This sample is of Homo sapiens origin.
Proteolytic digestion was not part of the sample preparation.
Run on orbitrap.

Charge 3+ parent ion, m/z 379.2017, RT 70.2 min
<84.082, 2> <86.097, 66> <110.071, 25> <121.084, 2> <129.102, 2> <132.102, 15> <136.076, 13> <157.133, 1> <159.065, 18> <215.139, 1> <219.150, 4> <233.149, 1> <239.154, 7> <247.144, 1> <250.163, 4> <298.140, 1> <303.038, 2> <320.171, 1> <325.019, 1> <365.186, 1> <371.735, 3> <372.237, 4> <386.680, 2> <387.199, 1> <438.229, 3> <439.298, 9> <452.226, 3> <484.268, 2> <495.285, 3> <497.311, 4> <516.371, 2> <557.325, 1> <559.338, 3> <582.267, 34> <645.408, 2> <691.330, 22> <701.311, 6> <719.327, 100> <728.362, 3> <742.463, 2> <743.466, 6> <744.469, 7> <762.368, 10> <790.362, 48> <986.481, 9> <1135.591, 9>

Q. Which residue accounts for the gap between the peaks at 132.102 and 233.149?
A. The gap amounts to 101.047; the matching residue is threonine (T) at residue mass 101.048.

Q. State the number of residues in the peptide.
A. Residues: 9.

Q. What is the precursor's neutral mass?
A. The value is 1134.583 Da, the product of (m/z − 1.00728) and 3.

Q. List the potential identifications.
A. RYFDHALTL
P(correct): 99%

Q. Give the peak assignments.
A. L/I immonium (86.10); H immonium (110.07); y1 (132.10); Y immonium (136.08); y2-18 (215.14); y2 (233.15); b2 (320.17); b6-18^2+ (386.68); b7^2+ (452.23); b4 (582.27); a5 (691.33); b5-18 (701.31); b5 (719.33); a6 (762.37); b6 (790.36); b8-18 (986.48); p (1135.59)